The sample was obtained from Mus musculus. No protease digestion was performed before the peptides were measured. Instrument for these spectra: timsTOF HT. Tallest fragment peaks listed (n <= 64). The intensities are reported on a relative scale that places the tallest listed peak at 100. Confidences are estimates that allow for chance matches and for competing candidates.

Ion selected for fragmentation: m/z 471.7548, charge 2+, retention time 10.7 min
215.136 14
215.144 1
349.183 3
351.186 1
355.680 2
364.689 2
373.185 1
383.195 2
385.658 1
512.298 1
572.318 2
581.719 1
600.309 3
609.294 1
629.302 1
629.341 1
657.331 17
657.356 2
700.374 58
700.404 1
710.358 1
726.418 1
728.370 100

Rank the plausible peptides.
SERVGAGAPV (firm)

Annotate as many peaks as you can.
215.136 y2; 355.680 b8-H2O++; 364.689 b8++; 373.185 b3; 572.318 a6; 600.309 b6; 657.331 b7; 700.374 a8; 710.358 b8-H2O; 726.418 y8; 728.370 b8

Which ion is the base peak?
The annotation at m/z 728.370 is b8, which stands for the first 8 residues (SERVGAGA), charge 1+.

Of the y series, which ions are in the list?
y2 and y8.